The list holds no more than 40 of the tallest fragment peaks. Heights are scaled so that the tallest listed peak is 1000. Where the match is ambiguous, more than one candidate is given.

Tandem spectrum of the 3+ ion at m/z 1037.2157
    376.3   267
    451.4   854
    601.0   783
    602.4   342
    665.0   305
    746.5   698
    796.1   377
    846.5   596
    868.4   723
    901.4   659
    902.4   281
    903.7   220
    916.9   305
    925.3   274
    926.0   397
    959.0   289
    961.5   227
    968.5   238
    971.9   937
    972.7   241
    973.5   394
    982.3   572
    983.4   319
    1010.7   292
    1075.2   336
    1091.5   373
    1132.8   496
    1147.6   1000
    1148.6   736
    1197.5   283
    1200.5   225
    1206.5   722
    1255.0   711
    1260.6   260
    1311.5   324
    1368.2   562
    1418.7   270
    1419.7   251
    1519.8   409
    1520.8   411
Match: (tmt)-RAEISN(deam)AIDQYVTGTIGEDEDLIK(tmt) (95%)
Molecular formula: C129[13C]8H223N31[15N]2O48 | Precursor error: +0.7 ppm | Residues whose order the peaks leave open: R1-I4, S5-N6, A7-D9, G14-T15, E20-D21
Ions assigned:
    376.3   267 [y1+]
    451.4   854 [b6++]
    601.0   783 [b9++]
    602.4   342 [y3+]
    665.0   305 [b10++]
    746.5   698 [b11++]
    796.1   377 [b12++]
    846.5   596 [y5+ or b13++]
    868.4   723 [?]
    901.4   659 [b6+]
    902.4   281 [b6+ M+1]
    903.7   220 [?]
    916.9   305 [?]
    925.3   274 [?]
    926.0   397 [b15++]
    959.0   289 [?]
    961.5   227 [y6+]
    968.5   238 [?]
    971.9   937 [?]
    972.7   241 [b7+ or b16-H2O++]
    973.5   394 [?]
    982.3   572 [b16++]
    983.4   319 [?]
    1010.7   292 [b17++]
    1075.2   336 [b18++]
    1091.5   373 [?]
    1132.8   496 [b19++]
    1147.6   1000 [y8+]
    1148.6   736 [y8+ M+1]
    1197.5   283 [?]
    1200.5   225 [b9+]
    1206.5   722 [y20++]
    1255.0   711 [b21++]
    1260.6   260 [y9+]
    1311.5   324 [b22++]
    1368.2   562 [b23++]
    1418.7   270 [y11+]
    1419.7   251 [y11+ M+1]
    1519.8   409 [y12+]
    1520.8   411 [y12+ M+1]

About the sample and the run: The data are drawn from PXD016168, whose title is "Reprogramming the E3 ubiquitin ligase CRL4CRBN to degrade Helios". Derived from Homo sapiens. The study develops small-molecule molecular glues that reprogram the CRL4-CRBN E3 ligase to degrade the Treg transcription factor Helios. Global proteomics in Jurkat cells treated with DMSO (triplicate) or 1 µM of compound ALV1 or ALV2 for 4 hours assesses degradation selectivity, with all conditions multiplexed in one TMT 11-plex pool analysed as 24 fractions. Conditions of this sample: run type: fraction series; strain: Jurkat; material: cells; health: T-cell acute lymphoblastic leukemia cell line; time: 4 hours; tmt channels: vehicle (DMSO) x3, ALV1 1 µM, ALV2 1 µM; fraction: 2. Digest: trypsin. Spectra were recorded on Orbitrap Fusion Lumos using CID fragmentation. MS2 resolution: low (0.5 m/z tolerance).